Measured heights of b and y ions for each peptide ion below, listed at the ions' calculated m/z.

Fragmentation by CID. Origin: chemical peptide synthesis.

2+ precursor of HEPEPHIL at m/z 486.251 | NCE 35
• 245.186|6 "y2+"
• 267.109|53 "b2+"
• 364.162|100 "b3+"
• 382.245|1 "y3+"
• 420.704|75 "b7++"
• 479.298|33 "y4+"
• 493.204|15 "b4+"
• 590.257|2 "b5+"
• 705.393|65 "y6+"
• 727.316|18 "b6+"
• 834.436|3 "y7+"

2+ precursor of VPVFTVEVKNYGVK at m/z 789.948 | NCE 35
• 296.197|5 "b3+"
• 303.203|5 "y3+"
• 404.240|1 "y7++"
• 443.265|9 "b4+"
• 466.266|9 "y4+"
• 468.761|2 "y8++"
• 500.297|3 "b9++"
• 518.295|4 "y9++"
• 544.313|16 "b5+"
• 557.319|4 "b10++"
• 568.819|10 "y10++"
• 580.309|37 "y5+"
• 642.353|67 "y11++"
• 643.381|22 "b6+"
• 667.361|6 "b12++"
• 691.888|24 "y12++"
• 708.404|44 "y6+"
• 716.895|10 "b13++"
• 740.414|100 "y13++"
• 772.424|59 "b7+"
• 807.472|33 "y7+"
• 871.492|20 "b8+"
• 936.515|76 "y8+"
• 999.587|8 "b9+"
• 1035.583|53 "y9+"
• 1113.630|5 "b10+"
• 1136.631|64 "y10+"
• 1276.694|6 "b11+"
• 1283.699|39 "y11+"
• 1333.715|8 "b12+"
• 1382.768|19 "y12+"
• 1432.783|16 "b13+"

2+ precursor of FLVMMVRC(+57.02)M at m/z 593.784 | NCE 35
• 261.160|68 "b2+"
• 310.089|24 "y2+"
• 348.653|1 "y5++"
• 360.228|44 "b3+"
• 439.243|3 "b7++"
• 463.708|39 "y7++"
• 466.190|58 "y3+"
• 491.269|28 "b4+"
• 519.258|34 "b8++"
• 520.250|11 "y8++"
• 565.258|72 "y4+"
• 622.309|29 "b5+"
• 696.299|71 "y5+"
• 721.378|33 "b6+"
• 827.339|100 "y6+"
• 877.479|42 "b7+"
• 926.408|97 "y7+"
• 1037.509|13 "b8+"
• 1039.492|2 "y8+"

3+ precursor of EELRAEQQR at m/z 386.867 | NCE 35
• 175.119|7 "y1+"
• 216.122|8 "y3++"
• 259.092|1 "b2+"
• 280.643|3 "y4++"
• 303.178|19 "y2+"
• 316.162|7 "y5++"
• 364.682|4 "b6++"
• 372.177|3 "b3+"
• 394.212|54 "y6++"
• 428.712|3 "b7++"
• 431.236|100 "y3+"
• 450.754|21 "y7++"
• 492.741|2 "b8++"
• 515.275|2 "y8++"
• 528.278|1 "b4+"
• 560.279|7 "y4+"
• 631.316|8 "y5+"

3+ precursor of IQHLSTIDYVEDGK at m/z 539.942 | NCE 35
• 204.134|10 "y2+"
• 242.150|3 "b2+"
• 274.140|4 "y5++"
• 290.166|1 "b5++"
• 319.161|10 "y3+"
• 340.690|3 "b6++"
• 355.671|21 "y6++"
• 379.209|19 "b3+"
• 397.232|20 "b7++"
• 413.185|18 "y7++"
• 448.204|63 "y4+"
• 454.745|70 "b8++"
• 469.727|14 "y8++"
• 492.293|5 "b4+"
• 520.251|8 "y9++"
• 547.272|58 "y5+"
• 563.767|3 "y10++"
• 579.325|8 "b5+"
• 585.811|22 "b10++"
• 620.309|1 "y11++"
• 650.333|6 "b11++"
• 680.373|36 "b6+"
• 688.838|11 "y12++"
• 707.846|18 "b12++"
• 710.336|55 "y6+"
• 752.868|3 "y13++"
• 793.457|19 "b7+"
• 825.362|100 "y7+"
• 908.484|16 "b8+"
• 938.447|3 "y8+"
• 1039.494|3 "y9+"
• 1071.547|5 "b9+"